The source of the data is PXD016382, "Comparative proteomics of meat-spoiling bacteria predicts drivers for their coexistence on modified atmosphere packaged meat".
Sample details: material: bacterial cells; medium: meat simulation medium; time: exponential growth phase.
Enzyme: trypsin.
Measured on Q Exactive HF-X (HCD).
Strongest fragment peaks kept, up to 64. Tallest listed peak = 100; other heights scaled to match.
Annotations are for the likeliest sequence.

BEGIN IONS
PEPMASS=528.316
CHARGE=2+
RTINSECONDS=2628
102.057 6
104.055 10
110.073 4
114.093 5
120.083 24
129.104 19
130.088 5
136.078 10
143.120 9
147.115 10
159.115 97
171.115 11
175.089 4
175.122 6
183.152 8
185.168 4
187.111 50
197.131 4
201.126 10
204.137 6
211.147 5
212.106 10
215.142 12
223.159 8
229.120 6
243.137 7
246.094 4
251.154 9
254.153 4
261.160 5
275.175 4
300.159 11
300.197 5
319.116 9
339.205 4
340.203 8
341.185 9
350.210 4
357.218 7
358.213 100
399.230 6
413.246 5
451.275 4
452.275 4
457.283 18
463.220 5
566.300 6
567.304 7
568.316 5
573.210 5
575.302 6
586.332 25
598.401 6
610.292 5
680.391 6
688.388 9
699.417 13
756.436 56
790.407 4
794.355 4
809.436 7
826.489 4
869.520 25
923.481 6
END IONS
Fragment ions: 102.057 is immonium E | 129.104 is y1-H2O | 130.088 is y1-NH3 | 143.120 is internal IG-CO | 147.115 is y1 | 159.115 is a2 | 171.115 is internal IG | 187.111 is b2 | 197.131 is internal VP | 201.126 is internal EV-CO | 212.106 is internal PN | 215.142 is internal IE-CO | 229.120 is internal EV | 243.137 is internal IE | 261.160 is y2 | 300.159 is internal GIE | 300.197 is b3 | 339.205 is b4-H2O | 340.203 is y3-H2O | 341.185 is y3-NH3 | 350.210 is y6 2+ | 357.218 is b4 | 358.213 is y3 | 399.230 is internal GIEV | 413.246 is internal IGIE | 457.283 is y4 | 568.316 is y5-H2O | 586.332 is y5 | 699.417 is y6 | 756.436 is y7 | 869.520 is y8
Peptide: SVIGIEVPNK (99%)
Modified residues: none
Formula: C47H82N12O15
Cleavages seen: 8 of 9
Order not fixed by the main ion series: S1-V2